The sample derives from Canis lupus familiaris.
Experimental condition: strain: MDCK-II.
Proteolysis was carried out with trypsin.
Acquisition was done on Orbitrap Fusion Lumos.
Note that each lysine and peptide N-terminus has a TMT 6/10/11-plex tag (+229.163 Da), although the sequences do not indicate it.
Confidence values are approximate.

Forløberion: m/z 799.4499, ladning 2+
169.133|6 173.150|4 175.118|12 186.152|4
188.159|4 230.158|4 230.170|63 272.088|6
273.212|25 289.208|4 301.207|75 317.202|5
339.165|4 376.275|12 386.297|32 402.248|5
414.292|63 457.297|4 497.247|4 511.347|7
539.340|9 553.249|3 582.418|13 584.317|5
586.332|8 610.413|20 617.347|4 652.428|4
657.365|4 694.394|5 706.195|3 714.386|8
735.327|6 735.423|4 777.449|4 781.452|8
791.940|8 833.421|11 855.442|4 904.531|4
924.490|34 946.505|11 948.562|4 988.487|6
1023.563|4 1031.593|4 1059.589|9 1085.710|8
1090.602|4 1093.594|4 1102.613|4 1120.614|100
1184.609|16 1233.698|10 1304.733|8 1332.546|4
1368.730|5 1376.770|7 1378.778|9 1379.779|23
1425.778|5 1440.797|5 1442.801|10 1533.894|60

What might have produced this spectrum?
AIPVPSM[Oxidation]APSAVGR (99%)

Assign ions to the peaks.
175.118 y1, 402.248 y4, 586.332 y6, 657.365 y7, 988.487 y10, 1184.609 y12, 301.207 b1, 414.292 b2, 511.347 b3, 610.413 b4, 924.490 y10-CH4SO, 1023.563 y11-CH4SO, 1120.614 y12-CH4SO, 1233.698 y13-CH4SO, 273.212 a1, 386.297 a2, 582.418 a4, 230.170 cleaved tag

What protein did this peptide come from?
Pyridoxal-dependent decarboxylase domain-containing protein 1 (PDXDC1, A0A8I3RVJ1), residues 576 to 589; the same sequence is also encoded elsewhere (other genes: 3).

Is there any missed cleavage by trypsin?
It has none.